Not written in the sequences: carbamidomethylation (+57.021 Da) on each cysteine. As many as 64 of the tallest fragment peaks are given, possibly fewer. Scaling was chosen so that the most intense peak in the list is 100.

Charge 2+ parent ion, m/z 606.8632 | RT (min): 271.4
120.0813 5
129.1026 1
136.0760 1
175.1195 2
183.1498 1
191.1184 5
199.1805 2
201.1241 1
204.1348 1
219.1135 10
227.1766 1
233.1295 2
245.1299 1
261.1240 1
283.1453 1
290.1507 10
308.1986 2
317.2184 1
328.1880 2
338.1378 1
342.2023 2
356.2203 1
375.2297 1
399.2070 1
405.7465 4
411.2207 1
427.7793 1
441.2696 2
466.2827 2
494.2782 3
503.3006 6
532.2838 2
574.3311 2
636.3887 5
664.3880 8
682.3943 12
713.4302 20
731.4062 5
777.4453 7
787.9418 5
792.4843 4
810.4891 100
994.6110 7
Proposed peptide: AFALPPLWGLK
Match confidence: 99%
Other possibilities: nothing close
Mods: none; Elemental formula: C62H93N13O12; Monoisotopic mass: 1211.7067 Da; Mass error: +4.3 ppm; Protein's organism: Toxoplasma gondii; Observed mass: 1211.712 Da
Ion assignments:
m/z 317.2184: y3
m/z 503.3006: y4
m/z 713.4302: y6
m/z 810.4891: y7
m/z 405.7465: y7(2+)
m/z 994.6110: y9
m/z 219.1135: b2
m/z 290.1507: b3
m/z 129.1026: y1-H2O
m/z 191.1184: a2
m/z 308.1986: internal LPP
m/z 494.2782: internal PPLW
m/z 664.3880: internal PPLWGL
m/z 120.0813: imm(F)

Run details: Species listed for the study: Homo sapiens and Toxoplasma gondii RH. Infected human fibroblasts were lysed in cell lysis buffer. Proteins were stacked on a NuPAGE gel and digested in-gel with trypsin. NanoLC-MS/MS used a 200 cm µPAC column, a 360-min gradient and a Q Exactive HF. Conditions of this sample: strain: RH AP2XII-1 mAID / AP2XI-2 mAID; material: infected human foreskin fibroblast cells; genotype: AP2XII-1 and AP2XI-2 conditional double knockdown (auxin-inducible degron); treatment: indole-3-acetic acid (AP2 depletion); time: 48 h; medium: DMEM with 10% fetal bovine serum. Proteolytic enzyme: trypsin. Acquisition instrument: Q Exactive HF.